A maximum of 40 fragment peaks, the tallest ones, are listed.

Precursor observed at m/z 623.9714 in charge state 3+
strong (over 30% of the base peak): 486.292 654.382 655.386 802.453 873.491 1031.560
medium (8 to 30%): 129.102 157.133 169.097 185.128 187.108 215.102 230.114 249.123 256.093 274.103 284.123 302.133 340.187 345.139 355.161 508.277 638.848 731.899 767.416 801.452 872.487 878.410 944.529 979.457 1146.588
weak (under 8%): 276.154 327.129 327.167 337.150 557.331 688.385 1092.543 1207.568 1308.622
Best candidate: IAEFTTN(+0.98)LTEEEEKSK (strong)
Modified residues: deamidation on N7
Chemical formula: C80H128N18O33
Error: +1.7 ppm
Explained intensity: 12%
Backbone bonds with an ion: 6 of 15
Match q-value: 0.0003
Measured neutral mass: 1868.892 Da
Marked peaks: y7 (878.410), y8 (979.457), y9 (1092.543), y10 (1207.568), y11 (1308.622), b2 (185.128), y1-H2O (129.102), a2 (157.133)

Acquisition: Proteins were cut into peptides with trypsin. MS/MS on Orbitrap Fusion Lumos, fragmentation by HCD.